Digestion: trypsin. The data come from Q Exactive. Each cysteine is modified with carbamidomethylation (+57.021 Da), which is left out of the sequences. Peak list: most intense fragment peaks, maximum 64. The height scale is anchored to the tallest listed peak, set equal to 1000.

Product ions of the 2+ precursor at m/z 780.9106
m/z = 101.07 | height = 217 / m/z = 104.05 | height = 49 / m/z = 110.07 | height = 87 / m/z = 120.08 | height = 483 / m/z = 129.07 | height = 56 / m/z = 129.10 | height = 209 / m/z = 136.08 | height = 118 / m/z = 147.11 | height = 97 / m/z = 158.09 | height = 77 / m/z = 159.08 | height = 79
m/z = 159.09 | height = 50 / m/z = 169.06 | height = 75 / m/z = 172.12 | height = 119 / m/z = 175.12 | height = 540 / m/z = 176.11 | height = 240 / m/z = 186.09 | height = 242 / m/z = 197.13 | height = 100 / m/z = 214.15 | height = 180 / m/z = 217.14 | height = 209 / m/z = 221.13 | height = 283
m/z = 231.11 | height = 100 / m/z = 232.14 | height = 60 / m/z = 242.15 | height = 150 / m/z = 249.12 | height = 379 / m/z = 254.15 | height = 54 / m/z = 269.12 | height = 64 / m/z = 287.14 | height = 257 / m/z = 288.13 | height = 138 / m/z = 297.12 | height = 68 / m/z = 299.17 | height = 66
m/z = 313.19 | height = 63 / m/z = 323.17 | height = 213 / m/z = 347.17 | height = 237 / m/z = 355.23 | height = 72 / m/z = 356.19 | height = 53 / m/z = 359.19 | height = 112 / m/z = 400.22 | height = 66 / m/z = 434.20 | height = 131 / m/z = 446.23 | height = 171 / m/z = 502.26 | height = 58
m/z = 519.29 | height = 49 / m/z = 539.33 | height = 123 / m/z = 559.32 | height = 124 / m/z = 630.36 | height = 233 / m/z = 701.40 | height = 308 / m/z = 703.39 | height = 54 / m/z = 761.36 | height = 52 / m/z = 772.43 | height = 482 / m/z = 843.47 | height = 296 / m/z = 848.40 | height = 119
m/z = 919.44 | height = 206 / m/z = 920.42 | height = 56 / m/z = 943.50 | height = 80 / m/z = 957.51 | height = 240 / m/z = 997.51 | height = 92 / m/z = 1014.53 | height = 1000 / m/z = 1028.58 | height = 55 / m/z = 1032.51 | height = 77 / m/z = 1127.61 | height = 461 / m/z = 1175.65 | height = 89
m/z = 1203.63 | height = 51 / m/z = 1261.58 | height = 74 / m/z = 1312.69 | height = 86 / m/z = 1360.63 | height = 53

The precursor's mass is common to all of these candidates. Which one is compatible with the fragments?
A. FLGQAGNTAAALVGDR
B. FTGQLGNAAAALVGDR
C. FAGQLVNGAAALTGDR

The answer is FTGQLGNAAAALVGDR, option B. Matching the b and y ions to the spectrum gives 7 for A, 14 for B and 2 for C.

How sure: almost certain, 99%
Identified fragments: 101.07 [Imm-Q], 120.08 [Imm-F], 158.09 [y1-NH3], 159.08 [int. TG], 175.12 [y1], 186.09 [int. GQ], 214.15 [int. QL-CO], 221.13 [a2], 231.11 [b2-H2O], 242.15 [int. QL], 249.12 [b2], 269.12 [int. TGQ-H2O], 287.14 [int. TGQ], 288.13 [b3-H2O], 299.17 [int. GQL], 347.17 [y3], 355.23 [int. AALV], 356.19 [int. GQLG], 400.22 [int. TGQL], 434.20 [b4], 446.23 [y4], 559.32 [y5], 630.36 [y6], 701.40 [y7], 772.43 [y8], 843.47 [y9], 957.51 [y10], 997.51 [y11-NH3], 1014.53 [y11], 1127.61 [y12], 1312.69 [y14]